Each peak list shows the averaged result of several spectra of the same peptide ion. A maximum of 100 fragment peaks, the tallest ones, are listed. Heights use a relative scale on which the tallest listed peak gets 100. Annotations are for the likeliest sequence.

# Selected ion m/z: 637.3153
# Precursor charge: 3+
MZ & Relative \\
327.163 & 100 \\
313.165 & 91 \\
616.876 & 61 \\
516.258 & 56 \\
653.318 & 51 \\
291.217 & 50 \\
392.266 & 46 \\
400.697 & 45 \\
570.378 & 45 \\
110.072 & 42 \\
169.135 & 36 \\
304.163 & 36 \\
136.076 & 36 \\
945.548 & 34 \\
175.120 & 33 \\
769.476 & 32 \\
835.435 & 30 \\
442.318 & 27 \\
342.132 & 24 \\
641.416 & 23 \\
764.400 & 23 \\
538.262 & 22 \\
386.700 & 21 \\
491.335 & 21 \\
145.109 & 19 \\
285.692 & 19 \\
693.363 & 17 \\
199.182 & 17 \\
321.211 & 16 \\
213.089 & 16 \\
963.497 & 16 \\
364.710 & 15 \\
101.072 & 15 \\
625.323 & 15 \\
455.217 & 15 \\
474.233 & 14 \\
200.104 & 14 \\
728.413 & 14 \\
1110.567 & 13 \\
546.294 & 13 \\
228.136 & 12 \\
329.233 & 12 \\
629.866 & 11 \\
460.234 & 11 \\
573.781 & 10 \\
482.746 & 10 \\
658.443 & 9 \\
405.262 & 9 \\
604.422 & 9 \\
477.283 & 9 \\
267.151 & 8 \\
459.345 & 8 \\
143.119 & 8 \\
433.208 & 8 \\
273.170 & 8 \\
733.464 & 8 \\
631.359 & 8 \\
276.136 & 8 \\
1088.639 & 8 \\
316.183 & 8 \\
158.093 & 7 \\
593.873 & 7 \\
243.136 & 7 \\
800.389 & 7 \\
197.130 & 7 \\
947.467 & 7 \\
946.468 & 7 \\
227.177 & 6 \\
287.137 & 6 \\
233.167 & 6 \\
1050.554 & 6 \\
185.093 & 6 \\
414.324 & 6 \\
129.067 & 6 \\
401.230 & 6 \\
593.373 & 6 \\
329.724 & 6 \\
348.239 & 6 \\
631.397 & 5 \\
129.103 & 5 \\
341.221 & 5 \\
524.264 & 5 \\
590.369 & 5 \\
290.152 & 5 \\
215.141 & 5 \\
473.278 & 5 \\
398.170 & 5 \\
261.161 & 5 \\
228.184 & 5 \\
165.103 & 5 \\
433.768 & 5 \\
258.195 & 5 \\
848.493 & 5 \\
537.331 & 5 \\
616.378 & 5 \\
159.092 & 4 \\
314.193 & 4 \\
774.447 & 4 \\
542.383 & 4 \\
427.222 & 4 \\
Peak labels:
  175.120 y1 +R
  304.163 y2 +E
  433.208 y3 +E
  546.294 y4 +L
  693.363 y5 +F
  764.400 y6 +A
  835.435 y7 +A
  963.497 y8 +Q
  1110.567 y9 +F
  273.170 b1 +[iTRAQ4plex]-Q
  401.230 b2 +Q
  516.258 b3 +D
  653.318 b4 +H
  327.163 b4++
  800.389 b5 +F
  400.697 b5++
  474.233 b6++ +F
  538.262 b7++ +Q
  573.781 b8++ +A
  158.093 y1-NH3
  287.137 y2-NH3
  946.468 y8-NH3
  625.323 a4
  290.152 internal AAF
  101.072 Q immonium
  110.072 H immonium
  145.109 cleaved tag
  947.467 y8-NH3 13C
Peptide: [iTRAQ4plex]-QQDHFFQAAFLEER
Chance of being right: 0.99
Close rivals: none in contention
Elemental formula: C84[13C]3H124N23[15N]O25
Calculated monoisotopic mass: 1908.9240 Da

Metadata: Sample origin: Plasmodium falciparum. Fragmentation method: HCD.